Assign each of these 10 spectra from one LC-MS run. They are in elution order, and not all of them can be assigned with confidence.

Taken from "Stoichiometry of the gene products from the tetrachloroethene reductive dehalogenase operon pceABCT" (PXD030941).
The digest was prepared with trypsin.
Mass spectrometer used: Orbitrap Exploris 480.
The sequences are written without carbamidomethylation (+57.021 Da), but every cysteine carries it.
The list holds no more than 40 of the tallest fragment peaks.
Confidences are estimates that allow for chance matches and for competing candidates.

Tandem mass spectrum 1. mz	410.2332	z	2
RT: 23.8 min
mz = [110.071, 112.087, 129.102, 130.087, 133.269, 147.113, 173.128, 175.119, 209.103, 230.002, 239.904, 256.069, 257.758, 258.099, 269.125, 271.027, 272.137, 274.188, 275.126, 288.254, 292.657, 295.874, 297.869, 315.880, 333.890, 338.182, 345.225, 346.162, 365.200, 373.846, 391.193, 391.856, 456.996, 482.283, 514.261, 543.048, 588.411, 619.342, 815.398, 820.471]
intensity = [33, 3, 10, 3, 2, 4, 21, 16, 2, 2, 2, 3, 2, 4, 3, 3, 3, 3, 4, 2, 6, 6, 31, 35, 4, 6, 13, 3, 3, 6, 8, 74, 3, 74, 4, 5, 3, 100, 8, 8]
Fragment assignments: H immonium 110.071, R-NH3 immonium 112.087, a2 173.128, y1 175.119, internal-HA 209.103, y2 274.188, internal-HH 275.126, b3 338.182, y3 345.225, internal-HHA 346.162, y4 482.283, y5 619.342
Possible sequences:
1. TVHHAVR - 85%
Chemical formula: C35H58N14O9
Error: +0.9 ppm
Explained intensity: 53%
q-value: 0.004

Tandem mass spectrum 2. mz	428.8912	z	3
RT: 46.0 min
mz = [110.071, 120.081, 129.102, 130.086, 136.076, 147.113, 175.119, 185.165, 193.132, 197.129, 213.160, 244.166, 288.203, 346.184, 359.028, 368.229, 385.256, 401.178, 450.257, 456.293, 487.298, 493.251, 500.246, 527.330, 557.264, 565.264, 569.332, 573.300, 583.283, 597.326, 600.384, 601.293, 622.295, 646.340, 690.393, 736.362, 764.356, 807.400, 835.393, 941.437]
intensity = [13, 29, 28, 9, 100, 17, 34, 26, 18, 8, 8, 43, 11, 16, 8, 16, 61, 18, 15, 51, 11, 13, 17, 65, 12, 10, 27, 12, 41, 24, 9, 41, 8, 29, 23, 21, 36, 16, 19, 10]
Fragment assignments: none made
Possible sequences: no confident match

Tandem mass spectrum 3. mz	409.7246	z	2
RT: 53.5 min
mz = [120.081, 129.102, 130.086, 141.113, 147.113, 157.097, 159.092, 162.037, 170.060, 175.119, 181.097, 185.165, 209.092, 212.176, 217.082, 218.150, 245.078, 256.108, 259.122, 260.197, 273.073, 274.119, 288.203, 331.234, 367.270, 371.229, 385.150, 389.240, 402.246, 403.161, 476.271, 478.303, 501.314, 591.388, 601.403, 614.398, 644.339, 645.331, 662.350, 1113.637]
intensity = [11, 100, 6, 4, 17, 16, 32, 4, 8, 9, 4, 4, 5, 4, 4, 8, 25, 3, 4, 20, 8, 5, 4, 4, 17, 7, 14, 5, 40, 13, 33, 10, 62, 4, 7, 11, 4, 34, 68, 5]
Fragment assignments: a2 129.102, y1-NH3 130.086, y1 147.113, b2 157.097, W immonium 159.092, internal-SE 217.082, internal-WS-H2O 256.108, y2 260.197, internal-WS 274.119, y3-H2O 371.229, internal-WSE-H2O 385.150, y3 389.240, internal-WSE 403.161, y4 476.271, y5-H2O 644.339, y5 662.350
Possible sequences:
1. GVWSELK - 95%
Chemical formula: C38H59N9O11
Error: +1.5 ppm
Explained intensity: 54%
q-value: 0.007

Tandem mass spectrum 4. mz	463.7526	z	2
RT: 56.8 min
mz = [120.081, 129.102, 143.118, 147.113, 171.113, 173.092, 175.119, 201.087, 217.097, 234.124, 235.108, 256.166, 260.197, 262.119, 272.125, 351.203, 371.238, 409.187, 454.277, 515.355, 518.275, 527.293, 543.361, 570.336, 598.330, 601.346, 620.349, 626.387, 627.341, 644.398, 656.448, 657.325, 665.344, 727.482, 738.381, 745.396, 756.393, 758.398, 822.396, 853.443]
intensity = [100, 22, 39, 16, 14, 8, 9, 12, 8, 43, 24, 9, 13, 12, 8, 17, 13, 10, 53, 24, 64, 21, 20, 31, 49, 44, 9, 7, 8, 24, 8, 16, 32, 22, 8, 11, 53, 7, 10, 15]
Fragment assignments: F immonium 120.081, y1-H2O 129.102, a2 143.118, y1 147.113, b2 171.113, y3 351.203, y6-H2O 738.381, y6 756.393
Possible sequences:
1. AVEYLFGK - 65%
Another precursor seems to contribute: ERIQAFEGVVIK, charge 3, m/z 463.60; its peaks: y2 260.197, y5 515.355, b4 527.293, b5 598.330, y6 644.398, b6 745.396

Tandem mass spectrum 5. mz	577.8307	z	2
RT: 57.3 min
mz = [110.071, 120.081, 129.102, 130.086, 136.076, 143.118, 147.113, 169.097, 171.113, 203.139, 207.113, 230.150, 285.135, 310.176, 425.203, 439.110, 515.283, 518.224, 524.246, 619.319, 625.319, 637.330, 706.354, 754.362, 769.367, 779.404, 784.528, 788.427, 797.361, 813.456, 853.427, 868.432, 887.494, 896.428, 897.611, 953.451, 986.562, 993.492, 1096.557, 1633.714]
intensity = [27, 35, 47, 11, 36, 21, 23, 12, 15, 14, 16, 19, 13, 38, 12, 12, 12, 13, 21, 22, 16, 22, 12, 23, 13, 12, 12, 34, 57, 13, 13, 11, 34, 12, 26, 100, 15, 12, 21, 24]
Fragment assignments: b2 169.097, y7 788.427, y8 887.494, y9 986.562
Possible sequences:
1. APVVSINLEGR - 70%

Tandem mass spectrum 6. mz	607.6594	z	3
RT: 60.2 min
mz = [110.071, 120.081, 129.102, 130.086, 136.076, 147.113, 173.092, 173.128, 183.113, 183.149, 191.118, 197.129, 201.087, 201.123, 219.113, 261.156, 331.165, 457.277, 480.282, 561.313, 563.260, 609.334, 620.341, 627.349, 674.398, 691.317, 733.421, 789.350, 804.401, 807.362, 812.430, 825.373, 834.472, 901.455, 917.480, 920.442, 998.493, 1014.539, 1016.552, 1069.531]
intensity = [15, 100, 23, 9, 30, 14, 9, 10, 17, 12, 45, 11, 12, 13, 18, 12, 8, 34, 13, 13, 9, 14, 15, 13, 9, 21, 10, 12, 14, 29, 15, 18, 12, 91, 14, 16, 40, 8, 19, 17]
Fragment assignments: none made
Possible sequences: no peptide assigned

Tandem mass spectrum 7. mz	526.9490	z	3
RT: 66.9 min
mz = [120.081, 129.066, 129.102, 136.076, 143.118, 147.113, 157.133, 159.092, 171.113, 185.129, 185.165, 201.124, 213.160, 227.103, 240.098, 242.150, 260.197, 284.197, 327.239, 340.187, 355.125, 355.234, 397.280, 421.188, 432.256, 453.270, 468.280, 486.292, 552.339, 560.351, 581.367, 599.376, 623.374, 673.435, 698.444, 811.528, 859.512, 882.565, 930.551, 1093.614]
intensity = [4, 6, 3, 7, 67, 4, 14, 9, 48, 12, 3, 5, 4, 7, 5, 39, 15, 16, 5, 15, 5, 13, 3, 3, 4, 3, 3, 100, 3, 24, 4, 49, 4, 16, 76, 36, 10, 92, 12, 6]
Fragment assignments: y1-H2O 129.102, Y immonium 136.076, y1 147.113, W immonium 159.092, b2-H2O 240.098, b3-H2O 355.125, y5 560.351, y6 673.435, y7 859.512, y8 930.551, y9 1093.614
Possible sequences:
1. EQDIYAWIGSLRK - 90%
Chemical formula: C72H111N19O21
Error: +3.1 ppm
Explained intensity: 13%
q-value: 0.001

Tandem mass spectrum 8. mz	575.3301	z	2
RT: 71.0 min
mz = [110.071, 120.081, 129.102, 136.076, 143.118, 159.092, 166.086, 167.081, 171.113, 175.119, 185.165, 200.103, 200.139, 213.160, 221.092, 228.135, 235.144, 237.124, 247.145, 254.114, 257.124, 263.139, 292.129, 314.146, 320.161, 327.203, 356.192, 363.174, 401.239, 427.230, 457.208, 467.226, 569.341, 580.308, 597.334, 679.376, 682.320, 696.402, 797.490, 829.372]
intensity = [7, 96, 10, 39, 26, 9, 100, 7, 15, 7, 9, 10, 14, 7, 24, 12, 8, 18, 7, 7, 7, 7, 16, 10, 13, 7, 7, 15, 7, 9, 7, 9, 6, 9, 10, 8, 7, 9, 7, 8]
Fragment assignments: none made
Possible sequences: no confident match

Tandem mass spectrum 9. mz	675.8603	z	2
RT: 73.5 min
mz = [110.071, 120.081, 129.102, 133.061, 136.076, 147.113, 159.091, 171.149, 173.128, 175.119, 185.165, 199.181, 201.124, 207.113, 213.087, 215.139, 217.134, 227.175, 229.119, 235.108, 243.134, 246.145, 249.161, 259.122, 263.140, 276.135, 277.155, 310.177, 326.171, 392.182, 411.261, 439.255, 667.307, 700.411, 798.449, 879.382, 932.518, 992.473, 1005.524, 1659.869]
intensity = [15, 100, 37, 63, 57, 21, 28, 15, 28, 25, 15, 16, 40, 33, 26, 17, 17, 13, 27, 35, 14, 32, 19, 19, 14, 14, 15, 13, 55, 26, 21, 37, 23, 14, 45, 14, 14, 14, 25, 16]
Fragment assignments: none made
Possible sequences: no peptide assigned

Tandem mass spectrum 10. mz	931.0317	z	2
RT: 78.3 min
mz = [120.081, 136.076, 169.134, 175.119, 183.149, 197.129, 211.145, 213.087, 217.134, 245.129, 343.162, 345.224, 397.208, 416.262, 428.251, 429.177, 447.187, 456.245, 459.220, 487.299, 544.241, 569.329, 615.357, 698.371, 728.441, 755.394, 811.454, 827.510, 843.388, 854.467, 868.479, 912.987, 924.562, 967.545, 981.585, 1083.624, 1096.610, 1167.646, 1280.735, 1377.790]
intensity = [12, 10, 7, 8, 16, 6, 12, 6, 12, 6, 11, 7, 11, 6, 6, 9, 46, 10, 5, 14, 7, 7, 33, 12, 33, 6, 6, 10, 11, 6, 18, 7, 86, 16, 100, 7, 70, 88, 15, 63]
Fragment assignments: none made
Possible sequences: unassigned
Some peaks fit a peptide that may have been co-isolated: AGVDILELGVPFSDPIADGPVIQAAGLR, charge 3, m/z 930.84; its peaks: y1 175.119, b4 343.162, y3 345.224, y4 416.262, b5 456.245, y5 487.299, b6 569.329, y6 615.357, b7 698.371, y7 728.441, b8 811.454, y8 827.510, b9 868.479, y9 924.562, b10 967.545, y10 981.585, y11 1096.610, y12 1167.646, y13 1280.735, y14 1377.790